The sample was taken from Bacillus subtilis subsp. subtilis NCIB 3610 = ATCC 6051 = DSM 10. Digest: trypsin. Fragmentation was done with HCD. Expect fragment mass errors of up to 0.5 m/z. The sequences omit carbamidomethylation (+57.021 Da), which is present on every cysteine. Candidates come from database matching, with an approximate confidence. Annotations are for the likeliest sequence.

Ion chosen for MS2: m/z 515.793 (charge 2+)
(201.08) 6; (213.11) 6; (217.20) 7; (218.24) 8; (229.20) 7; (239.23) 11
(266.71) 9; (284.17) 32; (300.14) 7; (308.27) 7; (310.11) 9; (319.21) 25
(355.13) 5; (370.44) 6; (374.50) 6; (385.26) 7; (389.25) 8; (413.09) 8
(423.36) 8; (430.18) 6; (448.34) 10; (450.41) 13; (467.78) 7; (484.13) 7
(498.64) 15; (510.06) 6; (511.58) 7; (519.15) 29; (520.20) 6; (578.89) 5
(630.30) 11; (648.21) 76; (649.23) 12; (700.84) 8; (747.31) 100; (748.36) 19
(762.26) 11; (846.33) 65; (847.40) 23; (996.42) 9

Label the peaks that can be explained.
218.24 y2+ +AK; 319.21 y3+ +T; 448.34 y4+ +E; 519.15 y5+ +A; 648.21 y6+ +E; 747.31 y7+ +V; 846.33 y8+ +V; 284.17 b3+ +ALV; 201.08 y2-NH3+; 430.18 y4-H2O+; 630.30 y6-H2O+; 355.13 a4+; 520.20 y5+ M+1; 649.23 y6+ M+1; 748.36 y7+ M+1; 847.40 y8+ M+1

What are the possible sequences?
ALVVEAETAK, confident